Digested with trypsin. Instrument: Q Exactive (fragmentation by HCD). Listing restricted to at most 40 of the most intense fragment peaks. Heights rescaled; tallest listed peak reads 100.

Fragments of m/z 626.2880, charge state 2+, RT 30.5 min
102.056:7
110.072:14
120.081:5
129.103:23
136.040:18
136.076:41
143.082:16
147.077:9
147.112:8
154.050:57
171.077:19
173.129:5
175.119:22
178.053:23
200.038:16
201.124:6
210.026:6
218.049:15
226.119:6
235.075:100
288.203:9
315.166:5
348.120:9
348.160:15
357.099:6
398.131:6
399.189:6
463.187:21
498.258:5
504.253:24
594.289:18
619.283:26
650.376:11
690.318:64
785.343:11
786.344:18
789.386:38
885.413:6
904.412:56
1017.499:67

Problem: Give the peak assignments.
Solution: 175.12 y1 +R, 504.25 y5, 619.28 y6 +D, 690.32 y7 +A, 789.39 y8 +V, 904.41 y9 +D, 1017.50 y10 +L, 235.08 b2 +SM(ox), 348.16 b3 +L, 463.19 b4 +D, 171.08 b2-CH4SO, 399.19 b4-CH4SO, 498.26 b5-CH4SO, 594.29 precursor-CH4SO++

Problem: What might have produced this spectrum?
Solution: SM(ox)LDVADNSGAR
Estimated confidence: 0.99

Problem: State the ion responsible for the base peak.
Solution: Peak at m/z 235.075, assigned b2: the first 2 residues (SM), charge 1+.